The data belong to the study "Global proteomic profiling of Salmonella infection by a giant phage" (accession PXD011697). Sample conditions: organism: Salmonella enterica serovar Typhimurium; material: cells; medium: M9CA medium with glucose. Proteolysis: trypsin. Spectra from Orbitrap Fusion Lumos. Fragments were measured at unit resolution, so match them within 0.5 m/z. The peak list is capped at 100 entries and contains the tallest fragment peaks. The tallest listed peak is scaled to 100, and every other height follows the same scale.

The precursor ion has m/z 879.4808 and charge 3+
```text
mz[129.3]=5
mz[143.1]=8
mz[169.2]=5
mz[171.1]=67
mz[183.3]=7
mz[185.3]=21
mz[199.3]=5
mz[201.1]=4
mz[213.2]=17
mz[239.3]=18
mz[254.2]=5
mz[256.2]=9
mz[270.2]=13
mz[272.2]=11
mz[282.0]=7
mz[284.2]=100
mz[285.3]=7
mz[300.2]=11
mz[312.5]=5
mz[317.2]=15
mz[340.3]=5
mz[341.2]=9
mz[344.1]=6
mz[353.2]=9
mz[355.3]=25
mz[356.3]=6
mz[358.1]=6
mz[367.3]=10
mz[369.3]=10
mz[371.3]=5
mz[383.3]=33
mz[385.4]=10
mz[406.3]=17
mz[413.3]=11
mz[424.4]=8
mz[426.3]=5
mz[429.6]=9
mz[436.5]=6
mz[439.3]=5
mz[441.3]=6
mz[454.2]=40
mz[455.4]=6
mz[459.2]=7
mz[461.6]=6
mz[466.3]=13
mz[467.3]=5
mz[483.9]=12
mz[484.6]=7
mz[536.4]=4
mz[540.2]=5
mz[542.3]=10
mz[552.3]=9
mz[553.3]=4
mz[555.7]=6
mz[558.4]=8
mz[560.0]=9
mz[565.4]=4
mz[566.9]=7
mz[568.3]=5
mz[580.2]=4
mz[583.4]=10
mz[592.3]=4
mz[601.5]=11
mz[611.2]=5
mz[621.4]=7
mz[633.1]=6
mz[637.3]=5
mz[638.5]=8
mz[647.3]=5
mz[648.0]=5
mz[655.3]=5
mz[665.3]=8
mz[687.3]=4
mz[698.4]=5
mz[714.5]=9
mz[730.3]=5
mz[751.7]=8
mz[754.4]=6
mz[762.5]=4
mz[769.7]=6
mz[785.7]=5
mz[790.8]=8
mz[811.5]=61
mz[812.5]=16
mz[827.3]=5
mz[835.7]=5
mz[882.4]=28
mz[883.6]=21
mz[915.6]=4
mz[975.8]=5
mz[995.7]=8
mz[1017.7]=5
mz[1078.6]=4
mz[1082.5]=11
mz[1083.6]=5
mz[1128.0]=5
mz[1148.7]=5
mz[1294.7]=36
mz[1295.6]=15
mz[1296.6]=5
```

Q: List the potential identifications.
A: VALVVTSTTGQGDLPDSIAPLFHGIK
Probability: 0.98
Other candidates: none close

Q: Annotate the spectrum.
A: a_2 (143.1), b_2 (171.1), a_3 (256.2), b_3 (284.2), y_3-NH3 (300.2), y_3 (317.2), a_4 (355.3), b_4 (383.3), y_7(2+) (406.3), y_4 (454.2), y_4 M+1 (455.4), b_6-H2O (565.4), b_6 or y_5-H2O (583.4), y_5 (601.5), y_6 (714.5), y_7 (811.5), y_7 M+1 (812.5), y_8 (882.4), y_8 M+1 (883.6), y_9 (995.7), y_12 (1294.7), y_12 M+1 (1295.6)

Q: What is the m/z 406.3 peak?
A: m/z 406.3, ion y_7(2+), the last 7 residues (PLFHGIK), charge 2+.

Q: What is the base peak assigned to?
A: The ion at m/z 284.2 is b_3, corresponding to the first 3 residues (VAL), charge 1+.